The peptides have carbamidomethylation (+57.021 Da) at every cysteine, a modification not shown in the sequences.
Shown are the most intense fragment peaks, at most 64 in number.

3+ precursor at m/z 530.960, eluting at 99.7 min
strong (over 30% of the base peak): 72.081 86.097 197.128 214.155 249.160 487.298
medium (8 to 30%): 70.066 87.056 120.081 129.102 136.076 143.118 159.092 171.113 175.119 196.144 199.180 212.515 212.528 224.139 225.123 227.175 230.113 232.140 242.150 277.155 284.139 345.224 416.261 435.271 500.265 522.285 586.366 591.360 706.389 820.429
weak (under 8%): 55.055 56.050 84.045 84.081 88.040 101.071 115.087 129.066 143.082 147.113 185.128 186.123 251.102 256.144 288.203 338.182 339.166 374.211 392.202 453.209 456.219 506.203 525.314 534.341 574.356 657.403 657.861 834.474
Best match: YLWDKDIAVAALGR - 99%
PTMs: none
Molecular formula: C74H115N19O20
Matched intensity: 50%
Bond coverage: 8 of 13
From protein: mitochondrial processing peptidase (CNAG_03507, J9VYC1)
Location: 411-424
Species: Cryptococcus neoformans
Order not fixed by the main ion series: Y1-L2, W3-I7
Ions assigned: {"y1": 175.119, "y2": 232.140, "y3": 345.224, "y4": 416.261, "y5": 487.298, "y6": 586.366, "y7": 657.403, "y12²⁺": 657.861, "b2": 277.155, "a2": 249.160, "int. AA-CO": 115.087, "int. AA": 143.082, "int. AV-CO": 143.118, "int. AV": 171.113, "int. IA": 185.128, "int. AVA": 242.150, "imm(V)": 72.081, "imm(K-NH3)": 84.081, "imm(L/I)": 86.097, "imm(D)": 88.040, "imm(Y)": 136.076, "imm(W)": 159.092}

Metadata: The sample was sourced from Cryptococcus neoformans VNI. Experimental condition: strain: clinical isolate 2807 (VNI); material: cytoplasmic protein extract of yeast cells; medium: minimal medium. Digest: trypsin. Spectra were acquired on Q Exactive HF.